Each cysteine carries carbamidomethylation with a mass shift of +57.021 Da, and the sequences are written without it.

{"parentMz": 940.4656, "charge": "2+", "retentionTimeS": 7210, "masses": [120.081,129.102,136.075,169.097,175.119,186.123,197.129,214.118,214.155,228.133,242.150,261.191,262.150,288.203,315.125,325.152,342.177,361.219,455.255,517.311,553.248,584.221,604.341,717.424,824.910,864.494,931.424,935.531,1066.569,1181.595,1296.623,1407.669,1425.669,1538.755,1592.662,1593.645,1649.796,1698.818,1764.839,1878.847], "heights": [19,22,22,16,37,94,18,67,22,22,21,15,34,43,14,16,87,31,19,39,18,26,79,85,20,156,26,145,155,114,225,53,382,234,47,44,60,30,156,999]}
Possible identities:
1. NVQLEDDMAFLSGVVSR [99%]
Modified residues: none
Calculated mass: 1878.9146 Da
Explained intensity: 58%
Backbone bonds with an ion: 14 of 16
Organism: Staphylococcus aureus
Neutral mass: 1878.917 Da
Termini: one end was not made by the enzyme
Residues the ladder does not order: N1-V2, G13-V14
Interpreted peaks: 120.08 [immonium F], 175.12 [y_1], 186.12 [a_2], 214.12 [b_2], 214.16 [int QL-CO], 228.13 [int VQ], 242.15 [int QL], 262.15 [y_2], 325.15 [b_3-NH3], 342.18 [b_3], 361.22 [y_3], 455.26 [b_4], 517.31 [y_5], 604.34 [y_6], 717.42 [y_7], 824.91 [y_15-H2O++], 864.49 [y_8], 935.53 [y_9], 1066.57 [y_10], 1181.60 [y_11], 1296.62 [y_12], 1425.67 [y_13], 1538.76 [y_14], 1649.80 [y_15-NH3]

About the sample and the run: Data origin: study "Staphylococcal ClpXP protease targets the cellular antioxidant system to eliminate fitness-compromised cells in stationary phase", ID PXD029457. The analysed material came from Staphylococcus aureus. Digestion of the proteins employed trypsin. These spectra were measured on Orbitrap Fusion Lumos.